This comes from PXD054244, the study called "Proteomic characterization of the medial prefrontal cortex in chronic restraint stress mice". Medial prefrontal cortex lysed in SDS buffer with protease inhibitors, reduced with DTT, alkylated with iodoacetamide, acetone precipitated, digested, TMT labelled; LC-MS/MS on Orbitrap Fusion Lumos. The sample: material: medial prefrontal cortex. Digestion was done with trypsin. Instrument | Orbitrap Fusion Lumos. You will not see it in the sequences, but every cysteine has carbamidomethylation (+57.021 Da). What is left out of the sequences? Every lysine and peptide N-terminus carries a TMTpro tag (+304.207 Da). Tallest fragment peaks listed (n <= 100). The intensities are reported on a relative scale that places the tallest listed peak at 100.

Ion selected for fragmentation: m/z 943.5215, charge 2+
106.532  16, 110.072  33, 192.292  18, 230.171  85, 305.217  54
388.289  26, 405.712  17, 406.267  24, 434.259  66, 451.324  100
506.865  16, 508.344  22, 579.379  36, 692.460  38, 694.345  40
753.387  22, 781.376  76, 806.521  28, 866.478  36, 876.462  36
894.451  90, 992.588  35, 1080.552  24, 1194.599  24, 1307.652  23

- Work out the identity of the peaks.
  451.324 y1, 579.379 y2, 692.460 y3, 806.521 y4, 992.588 y5, 434.259 b1, 694.345 b3, 781.376 b4, 894.451 b5, 1080.552 b6, 1194.599 b7, 1307.652 b8, 876.462 b5-H2O, 406.267 a1, 305.217 cleaved tag

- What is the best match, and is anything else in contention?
  EMESIWNLQK (very strong)

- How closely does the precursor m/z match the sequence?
  The m/z calculates to 943.5205, so the error is +1.1 ppm.

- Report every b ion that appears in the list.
  b1, b3, b4, b5, b6, b7 and b8.